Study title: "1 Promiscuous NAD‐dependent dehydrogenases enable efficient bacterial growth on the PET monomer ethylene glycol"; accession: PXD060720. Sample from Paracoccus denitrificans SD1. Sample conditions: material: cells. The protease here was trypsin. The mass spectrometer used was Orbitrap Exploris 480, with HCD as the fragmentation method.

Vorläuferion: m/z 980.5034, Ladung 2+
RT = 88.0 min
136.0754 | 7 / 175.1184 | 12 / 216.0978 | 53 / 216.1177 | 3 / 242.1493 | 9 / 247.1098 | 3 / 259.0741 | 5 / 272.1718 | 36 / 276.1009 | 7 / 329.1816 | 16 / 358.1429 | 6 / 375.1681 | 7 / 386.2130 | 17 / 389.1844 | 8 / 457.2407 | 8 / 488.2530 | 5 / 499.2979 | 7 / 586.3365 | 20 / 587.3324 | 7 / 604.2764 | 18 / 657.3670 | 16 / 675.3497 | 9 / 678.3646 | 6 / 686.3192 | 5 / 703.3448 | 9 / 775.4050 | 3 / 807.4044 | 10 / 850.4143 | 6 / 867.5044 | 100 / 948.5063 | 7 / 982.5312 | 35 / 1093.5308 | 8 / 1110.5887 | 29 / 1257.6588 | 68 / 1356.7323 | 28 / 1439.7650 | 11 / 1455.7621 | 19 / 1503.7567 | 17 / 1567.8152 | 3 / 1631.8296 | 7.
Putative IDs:
* SQIQM[Oxidation]VFQDPLASLNPR 0.99
Mods: oxidation on M5 | Precursor error: +2.0 ppm | Share of listed intensity explained: 90% | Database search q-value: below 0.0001
Annotated peaks: y(1) at 175.12 | b(2) at 216.10 | QI internal at 242.15 | M[Oxidation]V internal at 247.11 | y(2) at 272.17 | QM[Oxidation] internal at 276.10 | b(3) at 329.18 | QM[Oxidation]V internal at 375.17 | y(3) at 386.21 | IQM[Oxidation] internal at 389.18 | b(4) at 457.24 | IQM[Oxidation]V internal at 488.25 | y(4) at 499.30 | y(5) at 586.34 | b(5) at 604.28 | y(6) at 657.37 | a(6) at 675.35 | b(6)-NH3 at 686.32 | b(6) at 703.34 | y(14)-H2O++ at 807.40 | b(7) at 850.41 | y(8) at 867.50 | p-CH4SO++ at 948.51 | y(9) at 982.53 | y(10) at 1110.59 | y(11) at 1257.66 | y(12) at 1356.73 | y(13)-CH4SO at 1439.77 | y(13) at 1503.76 | y(14)-CH4SO at 1567.82 | y(14) at 1631.83